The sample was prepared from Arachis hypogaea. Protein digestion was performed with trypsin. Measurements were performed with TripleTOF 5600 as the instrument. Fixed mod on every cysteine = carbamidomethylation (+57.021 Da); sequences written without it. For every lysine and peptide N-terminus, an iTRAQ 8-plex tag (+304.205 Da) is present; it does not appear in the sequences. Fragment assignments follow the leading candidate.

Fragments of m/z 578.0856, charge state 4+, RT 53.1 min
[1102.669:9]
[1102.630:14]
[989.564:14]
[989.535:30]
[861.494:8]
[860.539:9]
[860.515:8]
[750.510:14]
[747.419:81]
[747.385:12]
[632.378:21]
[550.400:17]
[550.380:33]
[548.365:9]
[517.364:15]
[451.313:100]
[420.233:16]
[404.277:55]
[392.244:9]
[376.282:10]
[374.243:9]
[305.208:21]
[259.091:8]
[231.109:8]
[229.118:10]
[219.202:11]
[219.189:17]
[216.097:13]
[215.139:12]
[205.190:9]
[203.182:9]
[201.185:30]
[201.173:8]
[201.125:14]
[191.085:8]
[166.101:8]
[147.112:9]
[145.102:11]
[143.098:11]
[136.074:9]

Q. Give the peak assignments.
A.
201.125,int. SL
216.097,int. NT
229.118,int. LD
376.282,a1
404.277,b1
451.313,y1
517.364,b2
550.380,y2
747.419,b4
750.510,y4
860.515,b5
989.535,b6
1102.630,b7

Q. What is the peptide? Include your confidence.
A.
  VLDDIELLNTESLVK - very high